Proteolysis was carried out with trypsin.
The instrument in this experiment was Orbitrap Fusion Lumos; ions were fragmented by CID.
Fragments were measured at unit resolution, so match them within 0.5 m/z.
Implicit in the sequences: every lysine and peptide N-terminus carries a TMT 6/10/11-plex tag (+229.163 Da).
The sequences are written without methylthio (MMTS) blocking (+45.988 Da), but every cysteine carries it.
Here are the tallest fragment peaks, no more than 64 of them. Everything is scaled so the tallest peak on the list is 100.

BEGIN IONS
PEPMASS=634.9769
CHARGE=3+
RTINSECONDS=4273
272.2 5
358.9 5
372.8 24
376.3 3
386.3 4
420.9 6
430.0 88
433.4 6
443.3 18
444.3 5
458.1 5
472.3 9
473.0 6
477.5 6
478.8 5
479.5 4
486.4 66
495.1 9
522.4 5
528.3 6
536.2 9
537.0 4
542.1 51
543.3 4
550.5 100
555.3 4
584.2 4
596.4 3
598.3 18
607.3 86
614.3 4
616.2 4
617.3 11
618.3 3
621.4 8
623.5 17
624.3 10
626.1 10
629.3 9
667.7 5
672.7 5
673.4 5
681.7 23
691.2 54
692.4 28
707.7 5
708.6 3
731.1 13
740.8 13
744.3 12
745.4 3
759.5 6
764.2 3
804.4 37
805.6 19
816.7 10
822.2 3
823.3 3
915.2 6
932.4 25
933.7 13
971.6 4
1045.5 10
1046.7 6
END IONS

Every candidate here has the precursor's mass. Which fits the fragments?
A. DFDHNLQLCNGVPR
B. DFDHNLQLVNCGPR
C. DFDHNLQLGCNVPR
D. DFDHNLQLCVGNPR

DFDHNLQLCVGNPR, choice D. Matches (b and y ions) = 15 for A, 13 for B, 13 for C and 19 for D.

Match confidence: 0.99
Assigned peaks:
y2+: 272.2
b4++: 372.8
y3+: 386.3
b5++: 430.0
y4+: 443.3
y4+ isotope: 444.3
b6++: 486.4
b7++: 550.5
b3+: 607.3
precursor-H2O+++: 629.3
b9++: 681.7
y6+: 691.2
b10++: 731.1
b4+: 744.3
b4+ isotope: 745.4
b11++: 759.5
y7+: 804.4
b12++: 816.7
y8+: 932.4
b6+: 971.6
y9+: 1045.5
y9+ isotope: 1046.7